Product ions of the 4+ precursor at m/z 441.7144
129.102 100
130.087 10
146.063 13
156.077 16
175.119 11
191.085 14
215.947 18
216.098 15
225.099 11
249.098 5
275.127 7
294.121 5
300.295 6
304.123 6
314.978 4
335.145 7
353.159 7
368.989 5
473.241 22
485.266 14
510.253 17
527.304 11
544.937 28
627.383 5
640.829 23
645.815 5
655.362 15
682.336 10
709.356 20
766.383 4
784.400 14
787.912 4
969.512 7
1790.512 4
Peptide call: MSQHSSHGKEQSHRK, 0.99
PTMs: none; Precursor error: +0.2 ppm; Species: Mus musculus; Precursor neutral mass: 1762.828 Da; Order not fixed by the main ion series: S2-Q3, S5-H7, G8-K9, S12-K15
Interpreted peaks: y4 527.30; y5 655.36; y6 784.40; y8 969.51; y8 2+ 485.27; y11 2+ 640.83; y12 2+ 709.36; y12 3+ 473.24; y14 3+ 544.94; y1-H2O 129.10; y1-NH3 130.09; y6-H2O 766.38; a2 191.09; internal SQH-H2O 335.15; internal SQH 353.16

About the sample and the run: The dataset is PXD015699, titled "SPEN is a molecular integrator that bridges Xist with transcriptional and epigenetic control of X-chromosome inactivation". The sample derives from Mus musculus. Conditions of this sample: material: nuclear extract; extract: GFP-trap immunoprecipitate. Peptides were produced with trypsin as the protease. Fragmentation: HCD; instrument: Q Exactive HF-X.